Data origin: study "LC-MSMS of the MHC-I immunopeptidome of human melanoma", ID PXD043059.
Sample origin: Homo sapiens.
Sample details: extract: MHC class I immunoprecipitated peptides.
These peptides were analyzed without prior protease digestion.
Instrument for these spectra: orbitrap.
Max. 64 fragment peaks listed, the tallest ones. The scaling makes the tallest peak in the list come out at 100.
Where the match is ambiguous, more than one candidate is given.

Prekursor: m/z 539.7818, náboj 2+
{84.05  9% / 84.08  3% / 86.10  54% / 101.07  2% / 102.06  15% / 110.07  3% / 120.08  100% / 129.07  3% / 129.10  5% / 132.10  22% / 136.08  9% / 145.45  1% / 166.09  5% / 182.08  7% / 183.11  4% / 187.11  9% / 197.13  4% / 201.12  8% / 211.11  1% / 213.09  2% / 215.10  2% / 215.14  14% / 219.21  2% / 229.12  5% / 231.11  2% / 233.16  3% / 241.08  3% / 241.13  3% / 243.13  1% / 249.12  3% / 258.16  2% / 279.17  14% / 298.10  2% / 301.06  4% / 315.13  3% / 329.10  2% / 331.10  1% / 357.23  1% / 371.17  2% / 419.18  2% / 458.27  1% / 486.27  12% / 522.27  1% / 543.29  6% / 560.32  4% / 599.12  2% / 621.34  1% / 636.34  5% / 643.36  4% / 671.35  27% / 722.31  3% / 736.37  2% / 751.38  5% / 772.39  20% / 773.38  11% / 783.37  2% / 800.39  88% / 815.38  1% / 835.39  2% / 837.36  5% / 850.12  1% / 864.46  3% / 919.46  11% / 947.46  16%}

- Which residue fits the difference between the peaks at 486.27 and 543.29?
  Delta = 57.02; match: glycine (G) (residue mass 57.02).

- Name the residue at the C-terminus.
  The residue is leucine or isoleucine (L/I).

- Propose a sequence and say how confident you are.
  TRVEGQEFI, 0.99

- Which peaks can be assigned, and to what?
  y1 132.10
y2 279.17
b2 258.16
b3 357.23
b4 486.27
b5 543.29
b6 671.35
b7 800.39
b8 947.46
b2-NH3 241.13
b7-NH3 783.37
a4 458.27
a6 643.36
a7 772.39
a8 919.46
internal VE-CO 201.12
internal VE-H2O 211.11
internal VE 229.12
internal EGQ 315.13
imm E-H2O 84.05
imm L/I 86.10
imm Q 101.07
imm E 102.06
imm F 120.08